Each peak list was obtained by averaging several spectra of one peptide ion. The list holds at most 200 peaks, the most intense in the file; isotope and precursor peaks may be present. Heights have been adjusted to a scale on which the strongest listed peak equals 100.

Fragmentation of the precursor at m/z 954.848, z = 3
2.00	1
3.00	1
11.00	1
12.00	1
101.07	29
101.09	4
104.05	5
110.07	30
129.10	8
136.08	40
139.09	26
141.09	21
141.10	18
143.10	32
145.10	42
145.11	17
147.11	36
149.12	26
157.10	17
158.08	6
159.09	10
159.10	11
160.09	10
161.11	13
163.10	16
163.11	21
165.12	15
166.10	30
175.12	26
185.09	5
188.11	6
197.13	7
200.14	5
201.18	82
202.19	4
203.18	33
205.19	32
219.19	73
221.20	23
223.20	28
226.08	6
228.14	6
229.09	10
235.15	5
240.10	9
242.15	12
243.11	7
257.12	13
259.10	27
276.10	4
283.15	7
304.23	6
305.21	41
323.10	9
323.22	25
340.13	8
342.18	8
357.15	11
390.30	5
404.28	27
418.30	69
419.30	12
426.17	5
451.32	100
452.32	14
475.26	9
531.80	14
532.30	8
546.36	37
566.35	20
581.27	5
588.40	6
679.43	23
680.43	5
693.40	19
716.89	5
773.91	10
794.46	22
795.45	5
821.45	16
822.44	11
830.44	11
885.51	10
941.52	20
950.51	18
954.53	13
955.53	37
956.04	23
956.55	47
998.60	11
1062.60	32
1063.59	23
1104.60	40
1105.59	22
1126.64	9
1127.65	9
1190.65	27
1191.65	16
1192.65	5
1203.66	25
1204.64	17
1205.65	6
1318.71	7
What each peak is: 451.32: y1+; 566.35: y2+; 679.43: y3+; 794.46: y4+; 941.52: y5+; 1104.60: y6+; 1203.66: y7+; 418.30: b1+; 546.36: b2+; 693.40: b3+; 821.45: b4+; 1062.60: b6+; 1190.65: b7+; 1318.71: b8+; 885.51: b5-CH4SO+; 998.60: b6-CH4SO+; 1126.64: b7-CH4SO+; 390.30: a1+; 342.18: int(NNI); 357.15: int(QNN); 426.17: int(YFD); 101.07: immonium Q; 104.05: immonium M; 136.08: immonium Y; 305.21: intact tag; 419.30: b1+ isotope; 452.32: y1+ isotope; 680.43: y3+ isotope; 795.45: y4+ isotope; 822.44: b4+ isotope; 1063.59: b6+ isotope; 1105.59: y6+ isotope; 1127.65: b7-CH4SO+ isotope; 1191.65: b7+ isotope; 1192.65: b7+ 2nd isotope; 1204.64: y7+ isotope; 1205.65: y7+ 2nd isotope
Assignment: [+304.2054]-LQM[+15.9949]QQLQQNNIVYFDLDK[+304.2054] (99%)
Modifications: an iTRAQ 8-plex tag on the N-terminus, oxidation on M3 and an iTRAQ 8-plex tag on K18; Theoretical neutral mass: 2861.5207 Da; Intensity explained: 41%; Protein: Peptidoglycan-associated lipoprotein (pal, P0A912); Residues: 60-77; Taxon: Escherichia coli

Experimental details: The sample derives from Escherichia coli. Fragmentation type: HCD.